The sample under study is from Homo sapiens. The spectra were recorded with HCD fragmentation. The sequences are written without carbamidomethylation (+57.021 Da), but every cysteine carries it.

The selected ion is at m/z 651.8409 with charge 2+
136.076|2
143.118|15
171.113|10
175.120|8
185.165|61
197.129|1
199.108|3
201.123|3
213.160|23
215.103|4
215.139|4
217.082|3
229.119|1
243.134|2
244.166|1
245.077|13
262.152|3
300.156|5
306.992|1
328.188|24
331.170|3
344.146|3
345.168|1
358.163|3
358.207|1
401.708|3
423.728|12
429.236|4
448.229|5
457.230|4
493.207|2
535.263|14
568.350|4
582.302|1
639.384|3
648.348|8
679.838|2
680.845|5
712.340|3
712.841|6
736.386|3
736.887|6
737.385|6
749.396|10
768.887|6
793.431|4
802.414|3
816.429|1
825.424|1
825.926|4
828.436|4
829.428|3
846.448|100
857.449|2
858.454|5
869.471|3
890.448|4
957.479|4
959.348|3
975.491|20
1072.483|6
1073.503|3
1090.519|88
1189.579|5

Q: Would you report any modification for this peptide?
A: None.

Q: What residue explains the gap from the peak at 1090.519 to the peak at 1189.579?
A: Gap of 99.060 observed, consistent with residue mass 99.068 for valine (V).

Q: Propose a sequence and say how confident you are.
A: LVDEPTLSWSR
Estimated probability: 0.99

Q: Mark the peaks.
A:
y7	846.448
y9	1090.519
a2	185.165
b3	328.188
b2	213.160
y8	975.491
y4	535.263
int. DE	245.077
y7(2+)	423.728
y6	749.396
int. PT-CO	171.113
y1	175.120
y5	648.348
y10	1189.579
y3	448.229
y8-H2O	957.479
y7-H2O	828.436
int. TL	215.139
b4	457.230
int. VD	215.103
a4	429.236
int. VDE	344.146
y7-NH3	829.428
int. DE-CO	217.082
int. LS	201.123
y2	262.152
int. PT	199.108
int. TL-H2O	197.129